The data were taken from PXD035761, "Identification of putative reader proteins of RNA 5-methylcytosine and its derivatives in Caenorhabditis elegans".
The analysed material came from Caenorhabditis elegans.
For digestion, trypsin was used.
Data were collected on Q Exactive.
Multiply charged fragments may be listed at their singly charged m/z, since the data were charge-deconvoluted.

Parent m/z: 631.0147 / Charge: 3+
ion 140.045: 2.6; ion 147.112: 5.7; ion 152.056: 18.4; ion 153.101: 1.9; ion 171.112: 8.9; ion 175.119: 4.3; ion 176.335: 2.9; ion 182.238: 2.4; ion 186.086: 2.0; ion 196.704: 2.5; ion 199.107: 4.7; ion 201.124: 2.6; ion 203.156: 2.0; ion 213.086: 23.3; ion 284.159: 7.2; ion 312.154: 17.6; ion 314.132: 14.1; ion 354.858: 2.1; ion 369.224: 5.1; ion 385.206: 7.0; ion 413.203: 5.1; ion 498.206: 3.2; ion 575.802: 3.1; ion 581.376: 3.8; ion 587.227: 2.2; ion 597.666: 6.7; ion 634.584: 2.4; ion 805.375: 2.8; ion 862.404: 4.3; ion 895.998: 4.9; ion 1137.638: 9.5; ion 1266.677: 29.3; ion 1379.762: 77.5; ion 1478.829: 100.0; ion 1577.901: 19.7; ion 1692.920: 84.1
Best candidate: TPDVVLETSRPDIVPPR
Reliability: 99%
Runners-up: none
Modified residues: none; Calculated monoisotopic mass: 1890.0211 Da; Precursor error: +0.6 ppm; Explained intensity: 83%; Bond coverage: 9 of 16; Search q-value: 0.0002; From protein: Probable coatomer subunit beta' (copb-2, Q20168); Protein's organism: Caenorhabditis elegans
Peak annotations: 1478.829 -> y13, 1692.920 -> y15, 1379.762 -> y12, 1266.677 -> y11, 213.086 -> internal-PD, 1577.901 -> y14, 312.154 -> internal-PDV, 314.132 -> b3, 1137.638 -> y10, 171.112 -> a2, 385.206 -> a4, 369.224 -> y3, 413.203 -> b4, 199.107 -> b2, 175.119 -> y1, 581.376 -> y5